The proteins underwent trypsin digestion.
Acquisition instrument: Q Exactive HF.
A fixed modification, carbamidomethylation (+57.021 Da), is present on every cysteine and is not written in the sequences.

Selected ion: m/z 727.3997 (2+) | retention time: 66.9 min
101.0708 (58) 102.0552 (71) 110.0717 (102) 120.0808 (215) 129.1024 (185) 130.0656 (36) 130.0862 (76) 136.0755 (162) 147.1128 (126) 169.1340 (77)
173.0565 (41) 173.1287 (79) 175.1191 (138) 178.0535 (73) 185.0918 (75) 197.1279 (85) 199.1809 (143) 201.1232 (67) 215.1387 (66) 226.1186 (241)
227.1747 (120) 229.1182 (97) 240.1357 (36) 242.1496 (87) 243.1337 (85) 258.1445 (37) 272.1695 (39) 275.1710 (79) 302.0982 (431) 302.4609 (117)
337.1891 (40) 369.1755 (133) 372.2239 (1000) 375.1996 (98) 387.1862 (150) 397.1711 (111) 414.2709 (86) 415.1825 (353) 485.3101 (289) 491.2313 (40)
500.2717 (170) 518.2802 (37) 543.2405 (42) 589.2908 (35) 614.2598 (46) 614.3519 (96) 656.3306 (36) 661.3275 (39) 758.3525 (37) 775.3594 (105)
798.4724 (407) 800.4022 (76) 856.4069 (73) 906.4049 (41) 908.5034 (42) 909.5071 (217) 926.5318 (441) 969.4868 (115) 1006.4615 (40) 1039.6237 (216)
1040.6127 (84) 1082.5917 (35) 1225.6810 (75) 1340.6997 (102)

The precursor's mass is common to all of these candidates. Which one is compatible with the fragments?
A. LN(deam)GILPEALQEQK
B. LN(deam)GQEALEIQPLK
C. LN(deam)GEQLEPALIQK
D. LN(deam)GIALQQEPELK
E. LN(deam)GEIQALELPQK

Result: E, LN(deam)GEIQALELPQK. Matched b and y ion counts: 5 for A, 9 for B, 10 for C, 4 for D and 14 for E.

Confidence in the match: very strong
Ion assignments: 147.1128 -> y1; 275.1710 -> y2; 372.2239 -> y3; 485.3101 -> y4; 614.3519 -> y5; 798.4724 -> y7; 926.5318 -> y8; 1039.6237 -> y9; 1225.6810 -> y11; 1340.6997 -> y12; 229.1182 -> b2; 415.1825 -> b4; 656.3306 -> b6; 969.4868 -> b9; 129.1024 -> y1-H2O; 130.0862 -> y1-NH3; 909.5071 -> y8-NH3; 397.1711 -> b4-H2O; 201.1232 -> a2; 258.1445 -> a3; 387.1862 -> a4; 173.0565 -> int. N(deam)G; 215.1387 -> int. EI-CO; 226.1186 -> int. PQ; 242.1496 -> int. IQ; 243.1337 -> int. EI; 302.0982 -> int. N(deam)GE; 101.0708 -> Imm-Q; 102.0552 -> Imm-E